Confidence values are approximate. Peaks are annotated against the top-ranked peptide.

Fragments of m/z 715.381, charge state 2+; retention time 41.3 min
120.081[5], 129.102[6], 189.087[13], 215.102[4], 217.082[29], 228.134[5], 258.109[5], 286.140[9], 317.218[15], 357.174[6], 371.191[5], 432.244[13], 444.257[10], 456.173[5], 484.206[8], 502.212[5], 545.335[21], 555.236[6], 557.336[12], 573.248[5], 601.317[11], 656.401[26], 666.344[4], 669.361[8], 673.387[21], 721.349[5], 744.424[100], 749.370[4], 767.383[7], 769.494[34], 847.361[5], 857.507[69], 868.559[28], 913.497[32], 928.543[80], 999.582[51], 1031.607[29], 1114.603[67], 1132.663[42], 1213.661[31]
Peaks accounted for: y3 at 317.218 | y4 at 432.244 | y6 at 673.387 | y7 at 744.424 | y8 at 857.507 | y9 at 928.543 | y10 at 999.582 | y11 at 1114.603 | b2 at 217.082 | b5 at 502.212 | b6 at 573.248 | y1-H2O at 129.102 | b5-H2O at 484.206 | b6-H2O at 555.236 | a2 at 189.087 | int VD at 215.102 | int DAA at 258.109 | int VDA at 286.140 | int QLN[Deamidated] at 357.174 | int DAAI at 371.191
Candidate: SEVDAAIAQLN[Deamidated]GLK [confident]
Modified residues: deamidation on N11 | Theoretical neutral mass: 1428.7460 Da | Matched intensity: 61% | Cleavages seen: 9 of 13 | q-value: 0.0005 | Measured neutral mass: 1428.747 Da | Order taken from the database: S1-E2, Q9-L10, G12-K14

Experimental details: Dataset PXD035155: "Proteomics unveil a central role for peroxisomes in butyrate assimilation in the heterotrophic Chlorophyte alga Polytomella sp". The sample is from Polytomella sp. SAG 198.80. Sample conditions: strain: SAG 198.80; material: cells; medium: HBP medium with butyrate (1 gC/L); time: exponential growth phase. Protease: trypsin. Instrument of acquisition: Q Exactive HF.